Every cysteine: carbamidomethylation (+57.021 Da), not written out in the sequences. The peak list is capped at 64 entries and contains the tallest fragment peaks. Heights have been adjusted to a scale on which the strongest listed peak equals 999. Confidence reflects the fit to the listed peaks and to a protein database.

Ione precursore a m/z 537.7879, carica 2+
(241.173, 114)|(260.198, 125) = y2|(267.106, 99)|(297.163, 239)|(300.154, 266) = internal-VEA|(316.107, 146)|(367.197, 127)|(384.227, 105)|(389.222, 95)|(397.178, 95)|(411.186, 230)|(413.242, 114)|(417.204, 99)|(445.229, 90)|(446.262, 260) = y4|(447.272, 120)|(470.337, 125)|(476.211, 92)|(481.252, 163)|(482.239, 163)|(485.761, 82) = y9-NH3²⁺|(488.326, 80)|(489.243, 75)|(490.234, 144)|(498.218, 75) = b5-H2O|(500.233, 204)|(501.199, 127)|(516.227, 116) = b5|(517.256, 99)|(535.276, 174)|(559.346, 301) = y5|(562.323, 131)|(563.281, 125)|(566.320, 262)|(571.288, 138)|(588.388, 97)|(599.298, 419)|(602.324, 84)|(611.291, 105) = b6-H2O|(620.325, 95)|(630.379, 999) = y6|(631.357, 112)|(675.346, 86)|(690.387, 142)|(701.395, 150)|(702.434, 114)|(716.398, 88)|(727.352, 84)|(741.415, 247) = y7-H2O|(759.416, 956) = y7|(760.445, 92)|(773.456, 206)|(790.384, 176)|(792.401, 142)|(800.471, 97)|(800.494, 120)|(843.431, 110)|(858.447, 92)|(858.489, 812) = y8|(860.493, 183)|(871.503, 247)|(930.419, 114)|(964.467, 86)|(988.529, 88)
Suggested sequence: SEVEAIADLK
Probability correct: 99%
Runners-up: none close
Monoisotopic mass: 1073.5605 Da
Matched intensity: 38%
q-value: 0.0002
Protein match: ABC transporter ATP-binding protein (CCNA_02404, A0A0H3C8Z9)
Residues: 131-140
Protein's organism: Caulobacter vibrioides
Measured neutral mass: 1073.561 Da

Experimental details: The sample was sourced from Caulobacter vibrioides NA1000. The sample was digested using trypsin. Note that the instrument was timsTOF Pro.